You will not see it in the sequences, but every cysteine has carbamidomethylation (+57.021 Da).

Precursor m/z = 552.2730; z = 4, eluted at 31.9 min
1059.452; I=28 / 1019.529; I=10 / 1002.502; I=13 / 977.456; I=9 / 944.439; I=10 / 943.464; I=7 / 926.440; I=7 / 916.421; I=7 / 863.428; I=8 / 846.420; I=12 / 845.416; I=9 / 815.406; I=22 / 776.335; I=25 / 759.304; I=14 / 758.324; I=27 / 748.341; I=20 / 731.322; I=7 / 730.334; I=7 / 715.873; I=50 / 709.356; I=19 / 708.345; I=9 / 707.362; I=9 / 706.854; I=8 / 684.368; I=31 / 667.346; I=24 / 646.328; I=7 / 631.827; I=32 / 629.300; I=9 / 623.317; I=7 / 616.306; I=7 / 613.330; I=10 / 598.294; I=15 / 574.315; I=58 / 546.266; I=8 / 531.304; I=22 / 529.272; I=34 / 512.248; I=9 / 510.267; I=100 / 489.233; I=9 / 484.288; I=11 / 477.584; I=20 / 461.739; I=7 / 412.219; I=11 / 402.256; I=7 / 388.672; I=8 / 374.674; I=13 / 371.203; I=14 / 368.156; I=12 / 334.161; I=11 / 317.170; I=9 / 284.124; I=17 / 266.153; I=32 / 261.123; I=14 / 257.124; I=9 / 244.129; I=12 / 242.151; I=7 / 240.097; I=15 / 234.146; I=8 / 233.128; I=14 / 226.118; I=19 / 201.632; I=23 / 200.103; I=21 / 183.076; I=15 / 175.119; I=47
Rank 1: KREDCSPADKPYIDEARR (secure)
PTMs: only the fixed ones
Calculated mass: 2205.0597 Da
Explained intensity: 67%
Protein match: Carboxymethylenebutenolidase homolog (CMBL, Q96DG6)
Position in protein: 218-235
Protein's organism: Homo sapiens
Neutral mass: 2205.063 Da
Assigned peaks: 175.119 y1, 402.256 y3, 201.632 y3²⁺, 531.304 y4, 266.153 y4²⁺, 646.328 y5, 461.739 y7²⁺, 1019.529 y8, 510.267 y8²⁺, 574.315 y9²⁺, 631.827 y10²⁺, 667.346 y11²⁺, 715.873 y12²⁺, 477.584 y12³⁺, 529.272 b4, 776.335 b6, 388.672 b6²⁺, 1059.452 b9, 629.300 y5-NH3, 371.203 y6-H2O²⁺, 1002.502 y8-NH3, 623.317 y10-NH3²⁺, 707.362 y12-NH3²⁺, 512.248 b4-NH3, 758.324 b6-H2O, 759.304 b6-NH3, 748.341 a6, 233.128 internal PY-CO, 244.129 internal DK, 261.123 internal PY, 284.124 internal PAD, 412.219 internal PADK, 489.233 internal PYID

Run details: Sample origin: Homo sapiens. Recorded for this sample: material: cultured cells; fraction: HILIC fraction 14. For digestion, trypsin was used. Fragmentation = HCD.